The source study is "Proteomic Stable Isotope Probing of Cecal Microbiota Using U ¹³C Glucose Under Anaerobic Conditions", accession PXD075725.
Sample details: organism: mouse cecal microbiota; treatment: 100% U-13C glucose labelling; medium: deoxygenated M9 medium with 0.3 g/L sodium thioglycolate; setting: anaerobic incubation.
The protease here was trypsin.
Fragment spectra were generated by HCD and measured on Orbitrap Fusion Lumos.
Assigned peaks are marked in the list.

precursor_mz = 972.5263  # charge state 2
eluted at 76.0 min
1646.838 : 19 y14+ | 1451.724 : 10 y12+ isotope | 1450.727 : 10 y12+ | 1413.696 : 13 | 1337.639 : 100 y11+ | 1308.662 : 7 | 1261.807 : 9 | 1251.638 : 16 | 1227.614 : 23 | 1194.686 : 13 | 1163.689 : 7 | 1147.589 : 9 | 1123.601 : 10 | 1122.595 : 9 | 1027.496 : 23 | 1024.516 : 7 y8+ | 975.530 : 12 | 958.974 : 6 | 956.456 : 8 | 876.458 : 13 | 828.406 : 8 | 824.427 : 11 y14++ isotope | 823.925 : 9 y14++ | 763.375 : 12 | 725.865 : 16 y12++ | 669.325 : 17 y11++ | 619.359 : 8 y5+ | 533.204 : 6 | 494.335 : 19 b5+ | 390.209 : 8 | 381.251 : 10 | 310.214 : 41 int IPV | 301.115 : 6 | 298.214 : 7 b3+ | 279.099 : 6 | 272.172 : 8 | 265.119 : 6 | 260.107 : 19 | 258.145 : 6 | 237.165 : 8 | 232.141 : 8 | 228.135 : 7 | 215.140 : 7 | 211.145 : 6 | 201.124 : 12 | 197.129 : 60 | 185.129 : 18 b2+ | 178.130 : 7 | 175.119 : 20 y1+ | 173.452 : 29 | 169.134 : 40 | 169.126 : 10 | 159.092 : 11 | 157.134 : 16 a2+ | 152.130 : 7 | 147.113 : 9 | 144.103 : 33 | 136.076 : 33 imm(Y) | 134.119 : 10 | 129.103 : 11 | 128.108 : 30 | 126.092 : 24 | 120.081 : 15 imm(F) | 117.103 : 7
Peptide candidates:
#1 ALIPVLPSEEEFPYAIR [probable, 90%]
Molecular formula: C92H142N20O26
Error: -1.2 ppm
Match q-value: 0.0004
Residues the ladder does not order: A1-L2, P4-V5, P7-E9, E10-F12, P13-I16